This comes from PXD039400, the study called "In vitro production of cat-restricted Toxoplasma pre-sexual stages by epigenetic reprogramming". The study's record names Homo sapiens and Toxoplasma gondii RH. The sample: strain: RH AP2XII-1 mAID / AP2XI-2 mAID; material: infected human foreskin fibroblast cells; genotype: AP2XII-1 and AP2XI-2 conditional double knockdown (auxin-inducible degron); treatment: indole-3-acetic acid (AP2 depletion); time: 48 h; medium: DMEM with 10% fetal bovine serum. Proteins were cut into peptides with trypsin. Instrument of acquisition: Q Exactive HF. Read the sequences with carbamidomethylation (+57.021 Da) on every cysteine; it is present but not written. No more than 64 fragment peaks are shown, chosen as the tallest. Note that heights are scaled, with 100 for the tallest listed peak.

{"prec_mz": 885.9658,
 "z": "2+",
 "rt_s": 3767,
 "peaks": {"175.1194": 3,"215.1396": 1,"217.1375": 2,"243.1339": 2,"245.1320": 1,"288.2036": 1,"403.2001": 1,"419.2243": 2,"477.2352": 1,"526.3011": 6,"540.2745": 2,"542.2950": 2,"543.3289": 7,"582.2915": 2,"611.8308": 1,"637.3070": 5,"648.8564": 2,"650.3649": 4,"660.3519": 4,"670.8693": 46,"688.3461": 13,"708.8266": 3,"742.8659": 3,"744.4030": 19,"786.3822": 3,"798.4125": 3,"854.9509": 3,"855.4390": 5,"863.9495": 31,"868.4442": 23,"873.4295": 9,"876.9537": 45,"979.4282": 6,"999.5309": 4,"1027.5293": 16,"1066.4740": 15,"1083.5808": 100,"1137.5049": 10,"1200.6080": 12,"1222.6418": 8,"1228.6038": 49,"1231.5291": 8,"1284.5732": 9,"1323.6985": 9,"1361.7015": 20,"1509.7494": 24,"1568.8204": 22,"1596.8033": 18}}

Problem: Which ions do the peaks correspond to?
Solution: y1+ +R at 175.1194, y2+ +L at 288.2036, y5+ +PGT at 543.3289, y7+ +SN at 744.4030, y10+ +PLE at 1083.5808, y10++ at 542.2950, y12++ +TR at 670.8693, b2+ +ML at 245.1320, b6+ at 688.3461, b9+ +PLE at 1027.5293, b11+ +SN at 1228.6038, b15+ at 1596.8033, y5-NH3+ at 526.3011, y8-H2O+ at 855.4390, y11-NH3++ at 611.8308, y12-NH3+ at 1323.6985, a2+ at 217.1375, a6+ at 660.3519, a9+ at 999.5309, a11+ at 1200.6080, a15+ at 1568.8204, p-H2O++ at 876.9537, int(TL) at 215.1396, int(LE) at 243.1339

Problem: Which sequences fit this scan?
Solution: MLGETRPLESNPGTLR
Estimated confidence: near certain
Competing matches: none close

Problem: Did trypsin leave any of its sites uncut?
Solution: There are none.

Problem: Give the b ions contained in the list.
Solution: b2, b6, b9, b11 and b15.

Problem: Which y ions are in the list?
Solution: y1, y2, y5, y7, y10 and y12.